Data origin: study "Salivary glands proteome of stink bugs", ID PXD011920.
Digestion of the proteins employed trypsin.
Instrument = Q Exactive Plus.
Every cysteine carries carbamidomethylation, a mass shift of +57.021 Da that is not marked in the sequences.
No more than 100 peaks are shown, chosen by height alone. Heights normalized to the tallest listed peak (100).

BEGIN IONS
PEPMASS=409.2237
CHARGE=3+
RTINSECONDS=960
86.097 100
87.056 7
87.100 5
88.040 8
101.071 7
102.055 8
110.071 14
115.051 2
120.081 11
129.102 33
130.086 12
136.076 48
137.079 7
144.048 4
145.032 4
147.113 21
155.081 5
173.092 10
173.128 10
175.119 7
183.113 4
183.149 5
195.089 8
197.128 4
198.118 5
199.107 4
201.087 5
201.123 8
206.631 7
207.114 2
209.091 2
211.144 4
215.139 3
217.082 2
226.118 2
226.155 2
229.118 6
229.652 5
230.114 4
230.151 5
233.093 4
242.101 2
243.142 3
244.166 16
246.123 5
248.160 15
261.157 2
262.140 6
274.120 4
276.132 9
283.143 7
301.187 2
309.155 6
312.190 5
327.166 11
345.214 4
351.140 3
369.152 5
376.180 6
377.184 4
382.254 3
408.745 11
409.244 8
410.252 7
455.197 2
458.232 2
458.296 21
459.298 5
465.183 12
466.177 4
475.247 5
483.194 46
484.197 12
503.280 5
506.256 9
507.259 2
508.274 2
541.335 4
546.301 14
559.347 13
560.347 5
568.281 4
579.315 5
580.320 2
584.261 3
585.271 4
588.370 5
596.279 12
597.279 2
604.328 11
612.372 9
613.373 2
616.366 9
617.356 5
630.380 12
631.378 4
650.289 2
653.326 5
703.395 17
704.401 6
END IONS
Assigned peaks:
147.113 y1
248.160 y2
458.296 y4
229.652 y4^2
559.347 y5
630.380 y6
195.089 b2
369.152 b4
483.194 b5
242.101 b5^2
596.279 b6
129.102 y1-H2O
130.086 y1-NH3
230.151 y2-H2O
541.335 y5-H2O
612.372 y6-H2O
351.140 b4-H2O
465.183 b5-H2O
233.093 b5-H2O^2
650.289 b7-NH3
455.197 a5
568.281 a6
155.081 int AT-H2O
173.092 int AT
183.149 int PI-CO
197.128 int IT-H2O
199.107 int TP
211.144 int PI
215.139 int IT
312.190 int TPI
86.097 imm(L/I)
87.056 imm(N)
110.071 imm(H)
87.100 imm(L/I) M+1
459.298 y4 M+1
484.197 b5 M+1
560.347 y5 M+1
597.279 b6 M+1
613.373 y6-H2O M+1
631.378 y6 M+1
Proposed peptide: HGSSNIATPITK
Est. probability: 99%
Modifications: none
Molecular formula: C52H88N16O18
Theoretical neutral mass: 1224.6463 Da
Precursor mass error: +2.5 ppm
Cleavages seen: 8 of 11
Neutral mass: 1224.649 Da
Residues whose order the peaks leave open: H1-G2, P9-I10